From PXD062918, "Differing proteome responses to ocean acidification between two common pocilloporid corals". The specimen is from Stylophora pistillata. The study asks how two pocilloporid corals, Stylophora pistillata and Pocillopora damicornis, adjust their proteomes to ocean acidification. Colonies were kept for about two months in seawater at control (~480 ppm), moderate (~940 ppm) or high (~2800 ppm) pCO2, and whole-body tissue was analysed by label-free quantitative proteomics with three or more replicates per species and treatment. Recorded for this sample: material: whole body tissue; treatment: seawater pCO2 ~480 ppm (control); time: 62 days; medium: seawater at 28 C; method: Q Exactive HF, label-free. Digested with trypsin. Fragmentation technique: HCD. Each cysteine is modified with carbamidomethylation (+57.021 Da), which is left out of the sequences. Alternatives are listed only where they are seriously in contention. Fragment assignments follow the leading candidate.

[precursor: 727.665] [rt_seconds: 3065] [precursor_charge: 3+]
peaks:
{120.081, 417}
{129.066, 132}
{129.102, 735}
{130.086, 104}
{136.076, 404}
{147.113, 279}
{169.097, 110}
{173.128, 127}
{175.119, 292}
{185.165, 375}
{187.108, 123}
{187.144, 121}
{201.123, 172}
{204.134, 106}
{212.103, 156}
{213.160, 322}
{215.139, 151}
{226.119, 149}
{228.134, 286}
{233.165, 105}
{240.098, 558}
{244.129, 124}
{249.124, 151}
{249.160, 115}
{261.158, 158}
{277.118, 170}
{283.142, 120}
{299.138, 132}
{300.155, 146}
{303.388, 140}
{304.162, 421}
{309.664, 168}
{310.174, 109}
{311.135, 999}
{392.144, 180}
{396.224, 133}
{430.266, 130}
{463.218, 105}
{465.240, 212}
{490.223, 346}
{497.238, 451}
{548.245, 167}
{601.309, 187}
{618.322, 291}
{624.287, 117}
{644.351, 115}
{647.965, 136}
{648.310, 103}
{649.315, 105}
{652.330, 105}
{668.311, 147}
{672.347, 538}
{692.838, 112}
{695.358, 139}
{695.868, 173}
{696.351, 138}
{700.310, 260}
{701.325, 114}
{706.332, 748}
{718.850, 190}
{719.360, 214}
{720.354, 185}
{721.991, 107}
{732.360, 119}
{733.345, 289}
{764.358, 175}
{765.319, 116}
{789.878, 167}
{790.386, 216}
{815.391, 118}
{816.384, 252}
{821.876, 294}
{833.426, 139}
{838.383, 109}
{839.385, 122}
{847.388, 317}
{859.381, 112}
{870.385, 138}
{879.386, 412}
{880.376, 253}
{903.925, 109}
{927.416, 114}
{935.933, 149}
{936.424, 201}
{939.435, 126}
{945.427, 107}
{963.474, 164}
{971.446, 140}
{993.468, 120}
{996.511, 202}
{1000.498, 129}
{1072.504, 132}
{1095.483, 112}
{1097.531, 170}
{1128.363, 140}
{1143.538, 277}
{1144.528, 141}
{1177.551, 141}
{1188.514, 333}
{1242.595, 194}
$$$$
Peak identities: y(1) 175.119; y(2) 304.162; y(4) 490.223; y(5) 618.322; y(5) 2+ 309.664; y(6) 733.345; y(7) 880.376; y(8) 993.468; y(8) 2+ 497.238; y(11) 2+ 700.310; y(12) 2+ 764.358; y(13) 2+ 821.876; y(14) 2+ 879.386; y(15) 2+ 935.933; y(15) 3+ 624.287; y(16) 2+ 971.446; y(16) 3+ 647.965; b(2) 240.098; b(3) 311.135; b(8) 945.427; b(10) 1188.514; y(7)-CH4SO 816.384; y(8)-CH4SO 2+ 465.240; y(11)-CH4SO 2+ 668.311; y(12)-CH4SO 2+ 732.360; y(13)-CH4SO 2+ 789.878; y(14)-CH4SO 2+ 847.388; y(14)-H2O 2+ 870.385; y(15)-CH4SO 2+ 903.925; b(8)-H2O 927.416; a(2) 212.103; a(3) 283.142; prec-CH4SO 3+ 706.332; prec-NH3 3+ 721.991; int(ALD) 300.155; imm. Y 136.076; y(13)-CH4SO 2+ isotope 790.386
Putative peptide: (pyro)-QQALDDKYQDLM(ox)DKGEER
Probability correct: 99%
Not ruled out: none in contention
Mods: cyclisation to pyroglutamate on the N-terminus and oxidation on M12; Molecular formula: C90H141N25O36S; Calculated mass: 2179.9692 Da; Matched intensity: 47%; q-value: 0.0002; Protein: Spectrin alpha chain, non-erythrocytic 1 (Sptan1, A0A2B4S4N9); Position in protein: 1166-1183; Protein's organism: Stylophora pistillata; Precursor neutral mass: 2179.973 Da